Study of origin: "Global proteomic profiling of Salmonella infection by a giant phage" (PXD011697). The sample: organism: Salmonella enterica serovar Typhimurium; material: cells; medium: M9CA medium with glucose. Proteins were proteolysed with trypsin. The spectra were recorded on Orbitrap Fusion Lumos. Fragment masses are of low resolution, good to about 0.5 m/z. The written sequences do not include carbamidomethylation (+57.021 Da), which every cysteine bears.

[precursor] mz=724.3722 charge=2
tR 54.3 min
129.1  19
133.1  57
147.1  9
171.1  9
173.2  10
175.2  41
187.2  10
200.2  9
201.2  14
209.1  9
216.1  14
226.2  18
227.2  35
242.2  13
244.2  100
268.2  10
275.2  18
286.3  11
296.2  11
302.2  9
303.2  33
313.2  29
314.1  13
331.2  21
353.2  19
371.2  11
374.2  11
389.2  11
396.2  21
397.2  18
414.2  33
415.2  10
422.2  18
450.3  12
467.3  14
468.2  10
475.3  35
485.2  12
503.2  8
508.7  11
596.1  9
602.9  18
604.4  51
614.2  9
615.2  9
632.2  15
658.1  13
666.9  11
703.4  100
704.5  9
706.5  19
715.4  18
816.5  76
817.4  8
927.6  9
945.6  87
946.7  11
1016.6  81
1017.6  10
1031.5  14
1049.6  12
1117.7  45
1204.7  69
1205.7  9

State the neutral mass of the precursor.
Neutral mass = 2 × (m/z − 1.00728) = 1446.730 Da.

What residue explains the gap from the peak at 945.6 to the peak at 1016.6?
A difference of 71.0 is observed; it matches alanine (A), residue mass 71.0.

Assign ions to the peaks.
[(175.2, "y1+"), (216.1, "a2+"), (227.2, "b2-NH3+"), (244.2, "b2+"), (286.3, "y2-NH3+"), (303.2, "y2+"), (313.2, "b3-H2O+"), (331.2, "b3+"), (374.2, "y3+"), (414.2, "b4-H2O+"), (475.3, "y4+"), (485.2, "b5-H2O+"), (503.2, "b5+"), (602.9, "y11++"), (604.4, "y5+"), (614.2, "b6-H2O+"), (632.2, "b6+"), (666.9, "y12++"), (703.4, "y6+"), (704.5, "y6+ 13C"), (715.4, "parent-H2O++"), (816.5, "y7+"), (817.4, "y7+ 13C"), (927.6, "y8-H2O+"), (945.6, "y8+"), (946.7, "y8+ 13C"), (1016.6, "y9+"), (1017.6, "y9+ 13C"), (1117.7, "y10+"), (1204.7, "y11+"), (1205.7, "y11+ 13C")]

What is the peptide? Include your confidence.
DQSTAEIVETAKR [near certain]

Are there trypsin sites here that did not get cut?
Cleavage did not occur after K12; the total is 1.

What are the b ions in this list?
b2, b3, b5 and b6.

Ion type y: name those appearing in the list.
y1, y2, y3, y4, y5, y6, y7, y8, y9, y10, y11 and y12.